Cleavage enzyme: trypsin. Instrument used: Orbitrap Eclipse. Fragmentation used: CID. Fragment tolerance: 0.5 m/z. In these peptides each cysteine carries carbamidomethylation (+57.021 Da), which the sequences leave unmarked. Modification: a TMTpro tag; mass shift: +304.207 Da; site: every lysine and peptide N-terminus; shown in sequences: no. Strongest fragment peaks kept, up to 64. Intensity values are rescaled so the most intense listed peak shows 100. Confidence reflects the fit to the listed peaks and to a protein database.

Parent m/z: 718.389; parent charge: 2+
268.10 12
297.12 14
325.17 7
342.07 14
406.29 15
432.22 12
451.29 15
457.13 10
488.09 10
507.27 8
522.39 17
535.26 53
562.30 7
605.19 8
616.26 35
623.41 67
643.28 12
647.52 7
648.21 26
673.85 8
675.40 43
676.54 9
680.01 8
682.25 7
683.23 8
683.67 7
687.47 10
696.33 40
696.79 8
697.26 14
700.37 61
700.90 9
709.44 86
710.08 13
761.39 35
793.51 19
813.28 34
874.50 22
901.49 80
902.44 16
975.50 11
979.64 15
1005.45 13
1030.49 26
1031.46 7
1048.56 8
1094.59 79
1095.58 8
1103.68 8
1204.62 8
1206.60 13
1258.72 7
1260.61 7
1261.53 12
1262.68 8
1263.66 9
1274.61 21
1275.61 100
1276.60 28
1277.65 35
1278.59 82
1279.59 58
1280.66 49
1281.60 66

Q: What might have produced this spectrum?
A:
1) TEPELTQGTR (firm)

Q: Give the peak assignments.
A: precursor-H2O^2 709.44; y8 901.49; b2 535.26; y6 675.40; b4 761.39; y9 1030.49; b5 874.50; y8 iso1 902.44; y8^2 451.29; b1 406.29; b9 1261.53; b6 975.50; y6 iso1 676.54; b9 iso1 1262.68; b7 1103.68; a2 507.27; y9 iso1 1031.46; y5 562.30

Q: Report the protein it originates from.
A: TPR repeat protein (KY5_6180, A0A291QI13), residues 190 to 199.

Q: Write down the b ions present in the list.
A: b1, b2, b4, b5, b6, b7 and b9.

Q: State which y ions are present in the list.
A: y5, y6, y8 and y9.

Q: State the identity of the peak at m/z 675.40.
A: The signal at m/z 675.40 is annotated y6: the last 6 residues (LTQGTR), charge 1+.